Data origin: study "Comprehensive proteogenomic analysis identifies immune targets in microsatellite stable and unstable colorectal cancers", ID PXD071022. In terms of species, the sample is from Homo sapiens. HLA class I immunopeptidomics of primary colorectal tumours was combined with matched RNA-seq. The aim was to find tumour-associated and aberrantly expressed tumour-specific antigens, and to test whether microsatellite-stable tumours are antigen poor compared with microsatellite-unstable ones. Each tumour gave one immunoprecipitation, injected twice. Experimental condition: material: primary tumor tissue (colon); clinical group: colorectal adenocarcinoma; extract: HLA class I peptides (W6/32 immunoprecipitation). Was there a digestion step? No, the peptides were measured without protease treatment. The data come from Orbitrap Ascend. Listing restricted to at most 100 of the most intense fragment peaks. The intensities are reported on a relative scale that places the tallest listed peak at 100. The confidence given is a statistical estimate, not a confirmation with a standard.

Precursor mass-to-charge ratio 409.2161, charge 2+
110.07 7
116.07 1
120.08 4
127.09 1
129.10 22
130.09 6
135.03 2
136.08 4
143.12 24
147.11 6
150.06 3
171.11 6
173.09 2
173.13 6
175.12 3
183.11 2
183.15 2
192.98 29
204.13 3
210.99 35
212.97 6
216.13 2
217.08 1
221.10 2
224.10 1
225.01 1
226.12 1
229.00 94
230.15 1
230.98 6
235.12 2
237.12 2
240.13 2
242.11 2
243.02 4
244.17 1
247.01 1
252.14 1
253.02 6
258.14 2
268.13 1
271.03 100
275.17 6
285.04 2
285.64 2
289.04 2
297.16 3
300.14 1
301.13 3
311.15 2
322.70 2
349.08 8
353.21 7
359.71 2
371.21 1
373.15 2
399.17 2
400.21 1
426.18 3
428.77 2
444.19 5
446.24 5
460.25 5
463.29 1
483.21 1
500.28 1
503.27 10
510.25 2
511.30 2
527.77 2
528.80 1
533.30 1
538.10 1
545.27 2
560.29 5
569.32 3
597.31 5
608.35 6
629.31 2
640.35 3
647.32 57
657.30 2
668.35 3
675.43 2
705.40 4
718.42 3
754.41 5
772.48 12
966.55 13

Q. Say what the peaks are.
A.
- 647.32: y7
- 143.12: a2
- 129.10: y1-H2O
- 503.27: y5
- 275.17: y3
- 147.11: y1
- 171.11: b2
- 130.09: y1-NH3
- 560.29: y6
- 297.16: b4-H2O
- 204.13: y2
- 629.31: y7-H2O
- 373.15: int SGPM
- 242.11: int SGP
- 240.13: b3-H2O
- 258.14: b3
- 252.14: y5²⁺
- 400.21: parent-H2O²⁺
- 230.15: a3
- 300.14: int PMA
- 224.10: int SGP-H2O

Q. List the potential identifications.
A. AVSGPMAGK
Reliability: 0.99
Alternative assignments: nothing close

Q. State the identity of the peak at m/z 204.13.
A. Ion y2 is the peak at m/z 204.13: the last 2 residues (GK), charge 1+.

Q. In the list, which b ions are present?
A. b2 and b3.

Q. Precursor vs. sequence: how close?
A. Calculated m/z 409.2155 implies an error of +1.6 ppm.

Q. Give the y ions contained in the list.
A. y1, y2, y3, y5, y6 and y7.